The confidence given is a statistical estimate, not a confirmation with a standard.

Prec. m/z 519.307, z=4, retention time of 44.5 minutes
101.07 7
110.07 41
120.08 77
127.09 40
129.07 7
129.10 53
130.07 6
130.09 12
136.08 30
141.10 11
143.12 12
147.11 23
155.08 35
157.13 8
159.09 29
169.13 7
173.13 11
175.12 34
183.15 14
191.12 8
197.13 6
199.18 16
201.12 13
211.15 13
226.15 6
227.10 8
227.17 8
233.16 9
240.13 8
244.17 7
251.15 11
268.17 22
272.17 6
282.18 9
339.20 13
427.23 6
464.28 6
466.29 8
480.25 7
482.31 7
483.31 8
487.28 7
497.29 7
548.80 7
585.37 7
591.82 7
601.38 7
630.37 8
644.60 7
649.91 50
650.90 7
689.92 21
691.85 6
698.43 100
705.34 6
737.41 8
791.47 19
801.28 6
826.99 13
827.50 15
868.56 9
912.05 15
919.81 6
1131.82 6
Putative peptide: GPPGLAWPPVHRTLLPPIR
Estimated probability: 99%
Molecular formula: C99H156N28O21; Theoretical neutral mass: 2073.2000 Da; Bonds covered: 10 of 18
What each peak is:
ion	m/z
y1 +R	175.12
y4 +PPI	482.31
y8²⁺	483.31
y10²⁺ +VH	601.38
y11²⁺ +P	649.91
y12²⁺ +P	698.43
y13²⁺ +W	791.47
y14²⁺ +A	826.99
y16²⁺ +GL	912.05
b2 +GP	155.08
y12-NH3²⁺	689.92
a2	127.09
internal-PV-CO	169.13
internal-LP-CO	183.15
internal-PV	197.13
internal-LL-CO	199.18
internal-LP	211.15
internal-LL	227.17
internal-PGL	268.17
internal-PGLA	339.20
imm. H	110.07
imm. W	159.09

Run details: Recorded for this sample: run type: standard. Ions fragmented via HCD. No biological sample was used; the peptides were synthesised.